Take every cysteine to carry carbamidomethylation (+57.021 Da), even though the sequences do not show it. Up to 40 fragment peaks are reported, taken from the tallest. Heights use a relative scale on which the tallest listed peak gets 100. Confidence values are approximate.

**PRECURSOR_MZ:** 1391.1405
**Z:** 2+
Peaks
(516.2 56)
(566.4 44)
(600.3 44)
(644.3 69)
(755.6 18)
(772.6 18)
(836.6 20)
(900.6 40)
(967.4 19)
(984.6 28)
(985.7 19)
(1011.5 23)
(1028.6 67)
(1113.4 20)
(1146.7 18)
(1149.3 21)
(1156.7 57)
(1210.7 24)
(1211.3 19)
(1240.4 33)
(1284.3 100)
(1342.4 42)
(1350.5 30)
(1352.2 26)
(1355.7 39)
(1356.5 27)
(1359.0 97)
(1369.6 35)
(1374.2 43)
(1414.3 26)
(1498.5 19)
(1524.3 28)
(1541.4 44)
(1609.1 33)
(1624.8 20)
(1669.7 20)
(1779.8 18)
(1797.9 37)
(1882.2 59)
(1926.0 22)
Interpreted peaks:
- y4, 516.2
- b5, 600.3
- y5, 644.3
- y6, 772.6
- y7, 900.6
- b8-NH3, 967.4
- b8, 984.6
- b8 M+1, 985.7
- y8-NH3, 1011.5
- y8, 1028.6
- y9, 1156.7
- b10, 1240.4
- b11, 1369.6
- y13, 1669.7
- y14-H2O, 1779.8
- y14, 1797.9
- y15, 1926.0
Assignment: SQQQQQQQQQQ(deam)QQQQQQQPM(ox)PR, 60% / SQQQQQQQQQQQ(deam)QQQQQQPM(ox)PR, 15% / SQQQQQQQQQQ(deam)QQQQQQQP(ox)MPR, 10% / SQQQQQQQQQQ(deam)QQQQQQQPMP(ox)R, 10%
The doubt is over which residue is modified.
Taxon: Homo sapiens

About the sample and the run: Sample organism: Homo sapiens. Peptides were produced with trypsin as the protease. Fragments were measured at unit resolution, so match them within 0.5 m/z.